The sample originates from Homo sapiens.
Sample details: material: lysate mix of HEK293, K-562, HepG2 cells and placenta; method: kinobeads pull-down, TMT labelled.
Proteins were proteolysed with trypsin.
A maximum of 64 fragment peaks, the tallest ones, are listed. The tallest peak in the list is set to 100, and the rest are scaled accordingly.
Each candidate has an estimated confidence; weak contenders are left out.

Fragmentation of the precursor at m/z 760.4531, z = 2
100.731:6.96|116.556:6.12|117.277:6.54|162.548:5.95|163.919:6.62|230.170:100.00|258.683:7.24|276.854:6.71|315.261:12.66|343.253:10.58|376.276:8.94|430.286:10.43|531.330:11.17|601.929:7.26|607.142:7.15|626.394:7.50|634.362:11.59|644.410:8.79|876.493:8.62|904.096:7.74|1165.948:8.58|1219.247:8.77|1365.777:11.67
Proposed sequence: [TMT6plex]-LSTILEEEK[TMT6plex]
Estimated confidence: 99%
Close rivals: none in contention
Intensity explained: 64% | Source protein: Focal adhesion kinase 1 (PTK2, Q05397) | Position in protein: 676-684 | Neutral mass: 1518.892 Da | Termini: one end was not made by the enzyme | Residues whose order the peaks leave open: L5-E6
Peak annotations: 230.170: intact tag | 315.261: a_1 | 343.253: b_1 | 376.276: y_1 | 430.286: b_2 | 531.330: b_3 | 634.362: y_3 | 644.410: b_4 | 876.493: y_5